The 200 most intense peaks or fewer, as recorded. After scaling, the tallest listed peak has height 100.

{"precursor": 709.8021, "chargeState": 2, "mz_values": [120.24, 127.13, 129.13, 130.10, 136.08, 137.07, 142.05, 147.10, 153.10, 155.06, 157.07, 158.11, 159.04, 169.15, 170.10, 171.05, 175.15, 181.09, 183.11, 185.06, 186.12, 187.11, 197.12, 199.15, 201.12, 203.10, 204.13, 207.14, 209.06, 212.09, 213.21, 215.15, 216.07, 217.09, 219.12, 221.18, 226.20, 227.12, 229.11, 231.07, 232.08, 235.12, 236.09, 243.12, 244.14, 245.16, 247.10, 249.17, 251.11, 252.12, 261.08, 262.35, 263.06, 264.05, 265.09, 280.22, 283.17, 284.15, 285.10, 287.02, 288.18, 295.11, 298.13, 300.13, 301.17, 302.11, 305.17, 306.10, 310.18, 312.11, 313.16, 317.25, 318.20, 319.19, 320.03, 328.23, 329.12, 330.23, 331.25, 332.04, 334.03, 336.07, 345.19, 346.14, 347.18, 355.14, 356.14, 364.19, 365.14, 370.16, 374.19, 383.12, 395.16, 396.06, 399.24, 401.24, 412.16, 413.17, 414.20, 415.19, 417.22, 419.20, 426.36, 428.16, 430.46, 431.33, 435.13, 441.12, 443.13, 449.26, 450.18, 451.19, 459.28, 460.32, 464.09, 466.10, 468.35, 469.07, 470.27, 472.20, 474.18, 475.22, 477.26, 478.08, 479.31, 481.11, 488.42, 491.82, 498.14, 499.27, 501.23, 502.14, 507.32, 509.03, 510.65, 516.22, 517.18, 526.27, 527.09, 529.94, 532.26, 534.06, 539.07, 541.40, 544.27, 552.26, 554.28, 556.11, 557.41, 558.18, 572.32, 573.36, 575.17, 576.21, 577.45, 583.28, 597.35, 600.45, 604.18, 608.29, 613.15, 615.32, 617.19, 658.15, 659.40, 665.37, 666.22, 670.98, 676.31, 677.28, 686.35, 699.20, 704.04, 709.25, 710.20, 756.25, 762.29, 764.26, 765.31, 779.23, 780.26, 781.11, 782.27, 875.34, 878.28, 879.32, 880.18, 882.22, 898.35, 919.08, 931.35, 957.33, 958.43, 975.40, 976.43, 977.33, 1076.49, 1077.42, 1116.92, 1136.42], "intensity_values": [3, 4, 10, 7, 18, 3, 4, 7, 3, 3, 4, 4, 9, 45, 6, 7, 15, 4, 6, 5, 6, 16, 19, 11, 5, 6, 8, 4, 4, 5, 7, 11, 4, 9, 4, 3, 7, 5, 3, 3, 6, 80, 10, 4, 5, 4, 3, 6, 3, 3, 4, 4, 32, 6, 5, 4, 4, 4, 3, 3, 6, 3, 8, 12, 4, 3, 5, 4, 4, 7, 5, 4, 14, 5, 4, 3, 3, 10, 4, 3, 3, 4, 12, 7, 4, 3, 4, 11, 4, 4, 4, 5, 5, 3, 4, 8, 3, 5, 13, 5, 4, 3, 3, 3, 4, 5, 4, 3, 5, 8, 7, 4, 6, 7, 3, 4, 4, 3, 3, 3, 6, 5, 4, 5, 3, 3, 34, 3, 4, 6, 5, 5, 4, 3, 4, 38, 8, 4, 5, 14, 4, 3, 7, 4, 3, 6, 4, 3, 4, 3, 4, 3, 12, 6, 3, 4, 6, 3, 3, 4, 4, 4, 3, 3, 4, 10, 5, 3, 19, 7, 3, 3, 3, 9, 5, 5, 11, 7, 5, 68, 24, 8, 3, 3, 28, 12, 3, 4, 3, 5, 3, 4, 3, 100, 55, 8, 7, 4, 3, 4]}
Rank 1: DFT[Phospho]PVCTTELGR, probability 99%
Mods: phosphorylation on T3
Calculated mass: 1417.5949 Da
Intensity explained: 36%
Protein: Peroxiredoxin-6 (Prdx6, O08709)
Position in protein: 42-53
Organism: Mus musculus
Residues the ladder does not order: D1-F2
Assignments:
y1	175.15
y2	232.08
y3	345.19
y4	474.18
y5	575.17
y6	676.31
y7	779.23
y8	878.28
y9	975.40
y9++	488.42
b2	263.06
y2-NH3	215.15
y7-NH3	762.29
y10-H3PO4++	529.94
b4-H3PO4	443.13
a2	235.12
y6 isotope	677.28
y7 isotope	780.26
y8 isotope	879.32
y9 isotope	976.43

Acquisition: Source species: Mus musculus. Sample conditions: material: spinal cord lysate; extract: SDS-PAGE gel slice, in-gel trypsin digest. MS instrument: Orbitrap Fusion Lumos. The fragment scans are low resolution (about ±0.5 m/z).